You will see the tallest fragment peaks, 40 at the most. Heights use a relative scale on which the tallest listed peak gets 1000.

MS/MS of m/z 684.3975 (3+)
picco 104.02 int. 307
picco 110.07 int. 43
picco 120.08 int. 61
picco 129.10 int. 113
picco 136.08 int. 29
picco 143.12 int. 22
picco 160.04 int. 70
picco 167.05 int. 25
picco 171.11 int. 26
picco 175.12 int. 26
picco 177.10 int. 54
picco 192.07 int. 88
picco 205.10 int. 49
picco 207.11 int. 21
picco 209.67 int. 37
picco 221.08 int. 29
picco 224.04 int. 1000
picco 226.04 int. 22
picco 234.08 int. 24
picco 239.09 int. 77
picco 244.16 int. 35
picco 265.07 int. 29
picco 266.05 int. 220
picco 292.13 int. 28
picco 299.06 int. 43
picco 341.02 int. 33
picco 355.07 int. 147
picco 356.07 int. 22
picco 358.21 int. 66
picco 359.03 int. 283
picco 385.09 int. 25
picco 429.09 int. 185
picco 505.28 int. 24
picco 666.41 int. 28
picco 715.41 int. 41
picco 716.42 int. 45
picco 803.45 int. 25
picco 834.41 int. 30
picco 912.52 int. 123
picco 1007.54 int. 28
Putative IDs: {"AAHTVTFIGLKPGLLTGQAR": "uncertain, 60%"}
Marked peaks: 175.12 y1+, 912.52 y9+, 110.07 imm H, 120.08 imm F

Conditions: Digestion of the proteins employed trypsin. The instrument used was Q Exactive HF.